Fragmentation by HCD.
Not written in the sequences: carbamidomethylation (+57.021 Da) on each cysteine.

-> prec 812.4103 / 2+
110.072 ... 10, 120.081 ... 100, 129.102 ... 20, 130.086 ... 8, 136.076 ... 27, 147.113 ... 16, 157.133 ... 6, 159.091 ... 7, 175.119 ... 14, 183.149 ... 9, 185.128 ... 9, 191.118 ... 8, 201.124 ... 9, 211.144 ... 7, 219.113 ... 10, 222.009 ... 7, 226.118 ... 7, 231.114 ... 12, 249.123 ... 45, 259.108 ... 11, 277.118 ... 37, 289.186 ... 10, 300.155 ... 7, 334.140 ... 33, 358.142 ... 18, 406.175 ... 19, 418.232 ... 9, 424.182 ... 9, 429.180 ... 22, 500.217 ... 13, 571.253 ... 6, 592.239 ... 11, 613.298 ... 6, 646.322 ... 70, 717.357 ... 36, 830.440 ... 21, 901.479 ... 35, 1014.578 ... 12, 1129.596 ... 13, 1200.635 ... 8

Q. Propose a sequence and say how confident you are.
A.
* EFFADIALAPMEAAK, firm, 99%

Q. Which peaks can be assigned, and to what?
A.
- 120.08: immonium F
- 129.10: y1-18
- 130.09: y1-17
- 147.11: y1
- 157.13: IA-28 internal
- 185.13: IA internal
- 191.12: FA-28 internal
- 201.12: y2-17
- 219.11: FA internal
- 249.12: a2
- 259.11: b2-18
- 277.12: b2
- 289.19: y3
- 300.16: ADI internal
- 334.14: FAD internal
- 358.14: PME internal
- 406.18: b3-18
- 418.23: y4
- 424.18: b3
- 429.18: APME internal
- 500.22: PMEAA internal
- 592.24: b5-18
- 646.32: y6
- 717.36: y7
- 830.44: y8
- 901.48: y9
- 1014.58: y10
- 1129.60: y11
- 1200.64: y12

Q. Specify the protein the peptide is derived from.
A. Solute carrier family 25 member 3 (SLC25A3, Q00325), residues 173 to 187.

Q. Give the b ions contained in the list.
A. b2 and b3.

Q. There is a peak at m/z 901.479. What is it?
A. For m/z 901.479, the assignment is y9: the last 9 residues (ALAPMEAAK), charge 1+.

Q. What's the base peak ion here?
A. Identity of m/z 120.081: immonium F - the immonium ion of phenylalanine.